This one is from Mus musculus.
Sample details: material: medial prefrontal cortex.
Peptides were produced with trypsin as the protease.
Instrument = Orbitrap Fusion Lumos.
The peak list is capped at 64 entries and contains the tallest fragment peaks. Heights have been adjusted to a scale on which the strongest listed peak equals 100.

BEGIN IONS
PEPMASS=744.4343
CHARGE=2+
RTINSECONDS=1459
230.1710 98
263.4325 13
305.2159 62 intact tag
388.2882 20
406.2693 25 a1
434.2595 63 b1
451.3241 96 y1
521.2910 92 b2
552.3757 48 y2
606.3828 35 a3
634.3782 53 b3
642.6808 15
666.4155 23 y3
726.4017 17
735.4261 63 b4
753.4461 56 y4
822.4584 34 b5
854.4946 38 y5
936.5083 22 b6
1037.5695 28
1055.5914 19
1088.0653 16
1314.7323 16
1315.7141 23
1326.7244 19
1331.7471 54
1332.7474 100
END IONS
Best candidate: [+304.2071]-ESITSNTK[+304.2071] (99%)
Modified residues: a TMTpro tag on the N-terminus and a TMTpro tag on K8 | Elemental formula: C51[13C]14H112N12[15N]4O22 | Theoretical neutral mass: 1486.8488 Da | Error: +3.5 ppm | Explained intensity: 62% | Backbone bonds with an ion: 7 of 7 | Observed mass: 1486.854 Da | Residues whose order the peaks leave open: none